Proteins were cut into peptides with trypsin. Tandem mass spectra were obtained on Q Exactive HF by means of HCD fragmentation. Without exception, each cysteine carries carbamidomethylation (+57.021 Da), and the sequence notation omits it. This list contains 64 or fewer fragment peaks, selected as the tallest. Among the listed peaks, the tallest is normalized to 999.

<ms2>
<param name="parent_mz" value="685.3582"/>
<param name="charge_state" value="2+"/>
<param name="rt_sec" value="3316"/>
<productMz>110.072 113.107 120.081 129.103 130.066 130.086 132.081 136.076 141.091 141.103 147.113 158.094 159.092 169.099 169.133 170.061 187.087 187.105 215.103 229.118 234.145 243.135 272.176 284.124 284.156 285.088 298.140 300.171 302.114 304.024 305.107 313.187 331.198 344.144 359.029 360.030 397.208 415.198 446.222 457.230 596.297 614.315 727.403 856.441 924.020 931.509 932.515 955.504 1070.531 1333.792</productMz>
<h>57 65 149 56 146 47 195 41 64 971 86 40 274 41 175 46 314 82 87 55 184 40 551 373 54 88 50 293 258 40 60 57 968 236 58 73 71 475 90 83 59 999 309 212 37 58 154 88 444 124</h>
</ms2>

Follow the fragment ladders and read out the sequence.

For the precursor at m/z 685.3582 in charge state 2+, the neutral mass is 1368.702 Da.

From the C-terminus, the y series, with water plus one proton (19.018) as its origin:
y1 147.113: +128.095 = K
y2 234.145: +87.032 = S
y3 331.198: +97.053 = P
y4 446.222: +115.024 = D
y6 614.315: +168.093 = possibly A + P (order not shown)
y7 727.403: +113.088 = L/I
y8 856.441: +129.038 = E
y9 955.504: +99.063 = V
y10 1070.531: +115.027 = D
MH+ minus the last y ion: 299.18 = possibly L/I + W (order not shown)

b fragments, read from the N-terminus, starting with one proton (1.007):
b2 300.171: +299.164 = possibly L/I + W (order not shown)
b3 415.198: +115.027 = D

Result: <299.164>DVEL<168.093>DPSK, incomplete where a mass is shown. L stands for leucine or isoleucine, which have the same mass.

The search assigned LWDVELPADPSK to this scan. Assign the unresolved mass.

299.164: LW, 299.163 by calculation
168.093: PA, 168.090 by calculation
Total: 1368.693 Da calculated, 1368.702 Da from the precursor.

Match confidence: 0.99
Assignments: 147.113 y1; 234.145 y2; 331.198 y3; 446.222 y4; 614.315 y6; 727.403 y7; 856.441 y8; 955.504 y9; 1070.531 y10; 300.171 b2; 415.198 b3; 129.103 y1-H2O; 130.086 y1-NH3; 313.187 y3-H2O; 272.176 a2; 141.103 int(PA-CO); 169.099 int(PA); 215.103 int(DV); 229.118 int(VE); 243.135 int(EL); 284.124 int(PAD); 302.114 int(WD); 344.144 int(DVE); 397.208 int(LPAD); 457.230 int(DVEL); 159.092 immonium W